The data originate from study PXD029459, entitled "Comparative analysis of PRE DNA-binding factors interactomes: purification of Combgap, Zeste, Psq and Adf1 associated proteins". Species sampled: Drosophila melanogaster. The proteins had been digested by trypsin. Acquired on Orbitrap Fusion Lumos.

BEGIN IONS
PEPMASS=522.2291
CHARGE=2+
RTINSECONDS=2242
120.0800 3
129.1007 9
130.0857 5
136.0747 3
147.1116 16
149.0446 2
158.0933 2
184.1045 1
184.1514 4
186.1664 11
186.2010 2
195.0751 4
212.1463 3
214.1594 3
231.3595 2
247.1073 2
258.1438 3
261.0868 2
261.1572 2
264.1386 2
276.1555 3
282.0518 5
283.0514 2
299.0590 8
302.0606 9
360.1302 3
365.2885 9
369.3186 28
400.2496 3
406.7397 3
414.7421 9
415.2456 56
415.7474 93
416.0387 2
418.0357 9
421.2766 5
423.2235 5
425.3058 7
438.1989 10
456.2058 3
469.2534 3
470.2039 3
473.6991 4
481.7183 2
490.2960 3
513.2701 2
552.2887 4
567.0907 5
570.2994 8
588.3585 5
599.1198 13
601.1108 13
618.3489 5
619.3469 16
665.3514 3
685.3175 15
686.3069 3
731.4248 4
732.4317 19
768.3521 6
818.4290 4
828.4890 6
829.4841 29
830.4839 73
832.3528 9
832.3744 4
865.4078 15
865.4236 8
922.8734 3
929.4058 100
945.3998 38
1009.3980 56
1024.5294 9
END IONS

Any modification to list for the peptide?
Reportable modification: yes; oxidation on M3.

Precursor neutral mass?
In daltons, 1042.444, from (m/z − 1.00728) × 2.

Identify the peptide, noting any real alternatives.
NPM(ox)DFFEK
Confidence: near certain
Other possibilities: -

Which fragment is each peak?
- F immonium, 120.0800
- y(1)-H2O, 129.1007
- y(1)-NH3, 130.0857
- y(1), 147.1116
- b(2)-NH3, 195.0751
- y(2)-H2O, 258.1438
- y(2), 276.1555
- y(3), 423.2235
- y(7)-H2O 2+, 456.2058
- y(5), 685.3175
- y(6)-CH4SO, 768.3521
- y(6), 832.3528
- y(7)-CH4SO, 865.4078
- y(7), 929.4058

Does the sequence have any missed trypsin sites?
No, none.

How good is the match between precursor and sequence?
Calc. m/z 522.2288, error +0.6 ppm.